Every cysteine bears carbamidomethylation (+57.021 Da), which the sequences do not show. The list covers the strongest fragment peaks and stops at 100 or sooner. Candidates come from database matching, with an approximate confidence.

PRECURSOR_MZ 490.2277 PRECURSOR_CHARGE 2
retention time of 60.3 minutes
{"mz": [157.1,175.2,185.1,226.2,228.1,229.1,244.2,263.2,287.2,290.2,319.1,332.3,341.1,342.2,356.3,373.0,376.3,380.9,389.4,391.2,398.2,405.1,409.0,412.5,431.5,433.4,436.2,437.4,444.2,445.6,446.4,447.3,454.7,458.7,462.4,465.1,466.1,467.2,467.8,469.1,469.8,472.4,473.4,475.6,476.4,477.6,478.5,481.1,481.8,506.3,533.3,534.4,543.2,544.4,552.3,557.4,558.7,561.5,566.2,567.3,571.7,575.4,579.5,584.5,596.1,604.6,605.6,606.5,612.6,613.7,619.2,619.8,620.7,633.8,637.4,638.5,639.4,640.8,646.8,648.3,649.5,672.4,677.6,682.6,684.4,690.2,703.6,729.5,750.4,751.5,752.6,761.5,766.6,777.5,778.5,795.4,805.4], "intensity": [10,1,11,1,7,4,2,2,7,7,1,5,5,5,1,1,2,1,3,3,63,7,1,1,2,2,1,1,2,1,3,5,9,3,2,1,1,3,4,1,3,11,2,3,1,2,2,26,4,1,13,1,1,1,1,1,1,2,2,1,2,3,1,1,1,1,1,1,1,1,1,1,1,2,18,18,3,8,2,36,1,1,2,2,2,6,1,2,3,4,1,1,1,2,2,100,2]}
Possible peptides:
1) ALFDQDDR [99%]
Theoretical neutral mass: 978.4407 Da
Matched intensity: 59%
Source protein: Aspartate-semialdehyde dehydrogenase (asd, A0A0H3KGC8)
Residues: 252-259
Measured neutral mass: 978.441 Da
Ions assigned: 290.2 -> y2; 405.1 -> y3; 533.3 -> y4; 648.3 -> y5; 795.4 -> y6; 398.2 -> y6++; 454.7 -> y7++; 185.1 -> b2; 332.3 -> b3; 447.3 -> b4; 575.4 -> b5; 690.2 -> b6; 157.1 -> a2 or y1-H2O; 481.1 -> precursor-H2O++; 534.4 -> y4 isotope

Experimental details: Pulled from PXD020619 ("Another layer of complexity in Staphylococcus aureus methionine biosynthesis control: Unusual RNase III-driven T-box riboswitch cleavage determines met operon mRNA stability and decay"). Material from Staphylococcus aureus subsp. aureus str. Newman was analysed. Enzyme used for proteolysis: trypsin. Ion dissociation was performed by CID. Fragment masses are of low resolution, good to about 0.5 m/z.